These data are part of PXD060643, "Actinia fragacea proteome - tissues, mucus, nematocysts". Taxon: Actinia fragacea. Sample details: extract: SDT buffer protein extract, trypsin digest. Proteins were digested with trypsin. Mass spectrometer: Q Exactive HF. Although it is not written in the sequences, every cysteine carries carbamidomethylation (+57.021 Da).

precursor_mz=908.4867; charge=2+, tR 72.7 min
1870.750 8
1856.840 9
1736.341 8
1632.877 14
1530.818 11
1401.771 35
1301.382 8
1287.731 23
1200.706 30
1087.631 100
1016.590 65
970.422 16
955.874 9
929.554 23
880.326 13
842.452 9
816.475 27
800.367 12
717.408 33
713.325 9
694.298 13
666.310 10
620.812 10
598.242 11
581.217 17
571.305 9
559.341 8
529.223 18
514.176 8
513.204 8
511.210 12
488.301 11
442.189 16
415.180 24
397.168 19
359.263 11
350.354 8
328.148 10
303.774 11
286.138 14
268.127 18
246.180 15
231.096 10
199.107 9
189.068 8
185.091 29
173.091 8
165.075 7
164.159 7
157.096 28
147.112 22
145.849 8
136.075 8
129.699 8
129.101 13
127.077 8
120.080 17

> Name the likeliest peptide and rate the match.
SPTENSIASLVSAAELVK - very high

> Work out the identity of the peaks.
147.112 (y1) | 246.180 (y2) | 359.263 (y3) | 488.301 (y4) | 559.341 (y5) | 717.408 (y7) | 816.475 (y8) | 929.554 (y9) | 1016.590 (y10) | 1087.631 (y11) | 1200.706 (y12) | 1287.731 (y13) | 1401.771 (y14) | 1530.818 (y15) | 185.091 (b2) | 286.138 (b3) | 415.180 (b4) | 529.223 (b5) | 800.367 (b8) | 129.101 (y1-18) | 268.127 (b3-18) | 397.168 (b4-18) | 511.210 (b5-18) | 598.242 (b6-18) | 157.096 (a2) | 199.107 (internal PT) | 231.096 (internal TE) | 328.148 (internal PTE) | 442.189 (internal PTEN)

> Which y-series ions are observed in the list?
y1, y2, y3, y4, y5, y7, y8, y9, y10, y11, y12, y13, y14 and y15.

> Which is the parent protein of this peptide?
Mucin-5AC-like (LOC116307617, A0A6P8J1I3, Actinia tenebrosa), residues 264 to 281.

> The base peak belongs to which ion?
m/z 1087.631, ion y11, the last 11 residues (ASLVSAAELVK), charge 1+.

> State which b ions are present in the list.
b2, b3, b4, b5 and b8.